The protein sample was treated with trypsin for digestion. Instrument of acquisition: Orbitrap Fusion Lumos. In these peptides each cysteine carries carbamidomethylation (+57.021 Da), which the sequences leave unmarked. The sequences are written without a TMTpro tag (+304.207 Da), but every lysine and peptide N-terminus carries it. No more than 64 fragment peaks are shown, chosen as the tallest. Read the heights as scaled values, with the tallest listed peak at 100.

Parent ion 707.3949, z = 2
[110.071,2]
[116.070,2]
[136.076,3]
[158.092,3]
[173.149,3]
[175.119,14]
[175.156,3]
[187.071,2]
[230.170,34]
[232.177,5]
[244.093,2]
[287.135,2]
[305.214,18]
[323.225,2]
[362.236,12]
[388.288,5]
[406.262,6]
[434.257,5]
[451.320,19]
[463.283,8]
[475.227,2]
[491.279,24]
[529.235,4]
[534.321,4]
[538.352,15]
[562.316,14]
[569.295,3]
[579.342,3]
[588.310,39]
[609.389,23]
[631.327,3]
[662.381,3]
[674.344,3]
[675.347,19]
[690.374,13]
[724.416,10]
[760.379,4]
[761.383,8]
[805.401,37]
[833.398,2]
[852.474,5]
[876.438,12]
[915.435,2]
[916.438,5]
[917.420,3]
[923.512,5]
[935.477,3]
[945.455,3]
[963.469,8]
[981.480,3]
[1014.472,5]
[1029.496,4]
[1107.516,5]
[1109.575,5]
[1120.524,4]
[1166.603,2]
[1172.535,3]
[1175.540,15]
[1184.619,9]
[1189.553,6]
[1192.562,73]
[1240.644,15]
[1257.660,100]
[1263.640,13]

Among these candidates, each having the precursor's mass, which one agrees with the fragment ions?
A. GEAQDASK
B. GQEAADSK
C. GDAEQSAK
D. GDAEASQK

(A)
The b and y ion matches total 13 for A, 7 for B, 5 for C and 3 for D.

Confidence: firm, 99%
Identified fragments: 451.320 = y1, 538.352 = y2, 609.389 = y3, 724.416 = y4, 852.474 = y5, 923.512 = y6, 362.236 = b1, 491.279 = b2, 562.316 = b3, 690.374 = b4, 805.401 = b5, 876.438 = b6, 963.469 = b7, 945.455 = b7-H2O, 463.283 = a2, 534.321 = a3, 662.381 = a4, 935.477 = a7, 305.214 = cleaved tag